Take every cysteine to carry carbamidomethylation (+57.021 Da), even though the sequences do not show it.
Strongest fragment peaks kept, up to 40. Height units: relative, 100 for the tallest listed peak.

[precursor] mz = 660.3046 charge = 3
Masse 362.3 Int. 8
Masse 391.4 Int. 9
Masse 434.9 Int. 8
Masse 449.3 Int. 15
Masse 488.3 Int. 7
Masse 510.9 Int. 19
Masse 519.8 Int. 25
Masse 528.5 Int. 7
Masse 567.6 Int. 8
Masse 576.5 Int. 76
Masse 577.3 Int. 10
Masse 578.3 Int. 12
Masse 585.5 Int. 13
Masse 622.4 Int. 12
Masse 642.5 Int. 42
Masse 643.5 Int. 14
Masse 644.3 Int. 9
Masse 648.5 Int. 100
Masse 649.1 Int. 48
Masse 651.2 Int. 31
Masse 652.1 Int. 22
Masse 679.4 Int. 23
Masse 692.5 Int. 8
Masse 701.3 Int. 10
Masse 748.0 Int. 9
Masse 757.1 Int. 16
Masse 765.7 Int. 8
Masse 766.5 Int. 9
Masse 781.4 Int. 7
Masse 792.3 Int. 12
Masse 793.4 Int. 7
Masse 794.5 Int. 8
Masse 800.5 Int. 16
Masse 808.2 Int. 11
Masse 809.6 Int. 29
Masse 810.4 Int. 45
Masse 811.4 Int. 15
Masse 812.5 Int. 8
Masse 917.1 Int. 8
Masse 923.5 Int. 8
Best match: HEDTNLASSTIMTESSQK
Match confidence: 99%
Modified residues: none
Chemical formula: C79H131N23O34S
Calculated monoisotopic mass: 1977.8949 Da
Mass error: -1.5 ppm
Explained intensity: 50%
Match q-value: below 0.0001
Protein: Beta-arrestin-1 (CGI_10017761, K1QR59)
Protein positions: 303-320
Species: Magallana gigas
Observed mass: 1977.892 Da
Assigned peaks:
362.3  y3
391.4  b7 2+
434.9  b8 2+
449.3  y4
519.8  b10-H2O 2+
576.5  b11-H2O 2+
578.3  y5
585.5  b11 2+
651.2  b12 2+
679.4  y6
701.3  b13 2+
757.1  b14-H2O 2+
781.4  b7
800.5  b15-H2O 2+
809.6  b15 2+
810.4  y7
811.4  y7 iso1
917.1  b17 2+
923.5  y8

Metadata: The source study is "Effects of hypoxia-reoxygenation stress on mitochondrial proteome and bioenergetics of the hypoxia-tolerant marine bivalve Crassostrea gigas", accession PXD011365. Organism(s): Magallana gigas. Recorded for this sample: material: gill mitochondria; extract: phosphoprotein-enriched mitochondrial proteins. Enzyme: trypsin. Fragments were measured at unit resolution, so match them within 0.5 m/z.